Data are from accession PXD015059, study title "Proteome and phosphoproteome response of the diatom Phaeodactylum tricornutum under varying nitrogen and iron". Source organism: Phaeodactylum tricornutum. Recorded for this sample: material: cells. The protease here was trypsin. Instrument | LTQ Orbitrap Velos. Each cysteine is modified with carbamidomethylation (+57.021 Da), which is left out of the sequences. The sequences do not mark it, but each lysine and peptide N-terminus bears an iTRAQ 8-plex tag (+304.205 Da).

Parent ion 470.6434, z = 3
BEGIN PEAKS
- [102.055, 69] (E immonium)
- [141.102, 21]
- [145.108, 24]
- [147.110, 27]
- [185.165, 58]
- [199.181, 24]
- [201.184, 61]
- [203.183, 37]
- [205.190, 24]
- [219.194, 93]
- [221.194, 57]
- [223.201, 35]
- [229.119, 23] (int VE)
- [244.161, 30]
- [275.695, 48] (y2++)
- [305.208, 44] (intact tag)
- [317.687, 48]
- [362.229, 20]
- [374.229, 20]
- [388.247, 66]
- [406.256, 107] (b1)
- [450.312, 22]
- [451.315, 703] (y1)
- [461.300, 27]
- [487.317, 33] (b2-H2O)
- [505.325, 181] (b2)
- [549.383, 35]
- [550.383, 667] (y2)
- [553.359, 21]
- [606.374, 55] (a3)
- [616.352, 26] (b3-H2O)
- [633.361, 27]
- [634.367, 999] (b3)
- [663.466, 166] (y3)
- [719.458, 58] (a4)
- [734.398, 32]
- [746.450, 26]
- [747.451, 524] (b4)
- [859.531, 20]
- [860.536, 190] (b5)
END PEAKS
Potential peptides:
1. TVEILVK 0.99
Formula: C51[13C]14H116N14[15N]2O17; Calculated mass: 1408.9115 Da; Precursor error: -2.2 ppm; Matched intensity: 82%; Bonds covered: 6 of 6; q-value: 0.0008; Protein's organism: Phaeodactylum tricornutum; Measured neutral mass: 1408.908 Da; Residues the ladder does not order: none